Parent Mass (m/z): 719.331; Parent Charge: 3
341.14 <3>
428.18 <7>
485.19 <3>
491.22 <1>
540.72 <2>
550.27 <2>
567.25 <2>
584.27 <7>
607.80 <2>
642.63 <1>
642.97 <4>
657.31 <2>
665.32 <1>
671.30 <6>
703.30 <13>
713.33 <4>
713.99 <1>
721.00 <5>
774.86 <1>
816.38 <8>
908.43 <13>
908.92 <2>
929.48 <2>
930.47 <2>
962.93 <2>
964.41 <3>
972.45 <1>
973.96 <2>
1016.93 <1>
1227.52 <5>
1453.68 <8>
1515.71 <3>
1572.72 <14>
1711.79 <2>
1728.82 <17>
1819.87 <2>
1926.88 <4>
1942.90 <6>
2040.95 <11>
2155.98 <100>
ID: DPQSGVGGMNHFLLPDSGDGR (prob. 0.99)
Mods: none
Elemental formula: C90H138N28O32S
Calculated mass: 2154.9753 Da
Intensity explained: 84%
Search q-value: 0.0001
Protein match: Probable chemoreceptor glutamine deamidase CheD (cheD, B8GZ98)
Observed mass: 2154.971 Da
Stretches of unproven order: G8-H11, P15-D16, S17-D19, G20-R21
Peak identities: p+ at 2155.98, y17+ at 1728.82, y15+ at 1572.72, y18++ at 908.43, y7+ at 703.30, y20+ at 2040.95, b14+ at 1453.68, y8+ at 816.38, b6+ at 584.27, b4+ at 428.18, b12+ at 1227.52, y19-NH3+ at 1926.88, p-H2O+++ at 713.33, b3+ at 341.14, y14+ at 1515.71, b5+ at 485.19, y17-NH3+ at 1711.79, b19++ at 962.93, y9+ at 929.48, b6-NH3+ at 567.25, b11++ at 540.72, y19++ at 972.45, y5+ at 491.22

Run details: The sample was taken from Caulobacter vibrioides NA1000. Sample conditions: strain: NA1000; medium: PYE. Cleaved with trypsin. Measured on timsTOF Pro.